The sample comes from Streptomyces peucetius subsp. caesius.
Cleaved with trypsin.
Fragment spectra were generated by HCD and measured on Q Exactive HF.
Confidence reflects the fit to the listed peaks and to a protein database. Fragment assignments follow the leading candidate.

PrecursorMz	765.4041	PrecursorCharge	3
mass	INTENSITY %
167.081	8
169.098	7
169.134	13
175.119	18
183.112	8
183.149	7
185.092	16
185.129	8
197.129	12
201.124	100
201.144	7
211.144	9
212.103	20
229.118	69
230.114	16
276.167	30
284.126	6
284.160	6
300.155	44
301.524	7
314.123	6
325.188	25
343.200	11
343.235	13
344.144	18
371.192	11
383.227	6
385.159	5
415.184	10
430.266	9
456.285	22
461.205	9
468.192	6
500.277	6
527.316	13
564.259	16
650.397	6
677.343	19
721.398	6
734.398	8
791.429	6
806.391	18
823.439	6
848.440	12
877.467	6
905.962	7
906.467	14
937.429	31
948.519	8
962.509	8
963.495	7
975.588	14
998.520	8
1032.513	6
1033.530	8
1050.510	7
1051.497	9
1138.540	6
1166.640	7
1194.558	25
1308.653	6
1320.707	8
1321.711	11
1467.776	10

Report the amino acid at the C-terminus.
It is lysine (K).

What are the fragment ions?
343.235 is y3+ +PVK; 430.266 is y4+ +S; 975.588 is y8+; 1320.707 is y11+ +TED; 1467.776 is y12+ +F; 734.398 is y12++; 848.440 is y14++ +DL; 905.962 is y15++ +D; 962.509 is y16++ +L; 1033.530 is y18++ +AA; 229.118 is b2+ +DL; 300.155 is b3+ +A; 371.192 is b4+ +A; 201.124 is a2+; 343.200 is a4+; 284.160 is SPV internal; 344.144 is LDD internal; 415.184 is ALDD internal; 906.467 is y15++ iso1; 1321.711 is y11+ iso1

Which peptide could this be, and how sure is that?
DLAALDDLFTEDIRLYSPVK (99%)

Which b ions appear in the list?
b2, b3 and b4.